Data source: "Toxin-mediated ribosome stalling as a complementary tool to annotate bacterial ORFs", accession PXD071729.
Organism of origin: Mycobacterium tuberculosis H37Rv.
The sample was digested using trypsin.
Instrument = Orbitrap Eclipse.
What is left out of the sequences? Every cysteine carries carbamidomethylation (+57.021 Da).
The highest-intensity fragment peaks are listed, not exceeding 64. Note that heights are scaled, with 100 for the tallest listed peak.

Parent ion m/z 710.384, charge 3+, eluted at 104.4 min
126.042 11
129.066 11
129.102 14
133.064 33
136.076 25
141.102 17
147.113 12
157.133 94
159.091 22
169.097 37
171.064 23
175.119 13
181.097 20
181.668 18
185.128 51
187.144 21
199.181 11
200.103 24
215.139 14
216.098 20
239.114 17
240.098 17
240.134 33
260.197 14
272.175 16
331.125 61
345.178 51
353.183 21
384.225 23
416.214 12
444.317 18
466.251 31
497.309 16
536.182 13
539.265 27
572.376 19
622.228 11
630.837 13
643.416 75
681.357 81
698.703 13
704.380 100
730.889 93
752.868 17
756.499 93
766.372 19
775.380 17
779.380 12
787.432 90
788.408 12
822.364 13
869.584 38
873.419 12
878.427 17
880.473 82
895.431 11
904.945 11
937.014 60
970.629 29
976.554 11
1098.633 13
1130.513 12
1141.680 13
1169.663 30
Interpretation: QQLWLVTITDDTDRVVAR - 90%
Modifications: none | Matched intensity: 35% | Bond coverage: 8 of 17 | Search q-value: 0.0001 | From protein: Putative esterase Rv1847 (Rv1847, P9WIM3) | Precursor neutral mass: 2128.130 Da | Order not fixed by the main ion series: I8-D10, D11-A17
Annotated peaks:
| m/z | ion |
|---|---|
| 159.091 | immonium W |
| 175.119 | y1 |
| 239.114 | b2-18 |
| 240.098 | b2-17 |
| 353.183 | b3-17 |
| 466.251 | y8^2 |
| 539.265 | b4-17 |
| 630.837 | y11^2 |
| 681.357 | y12^2 |
| 704.380 | p-18^3 |
| 730.889 | y13^2 |
| 787.432 | y14^2 |
| 880.473 | y15^2 |
| 937.014 | y16^2 |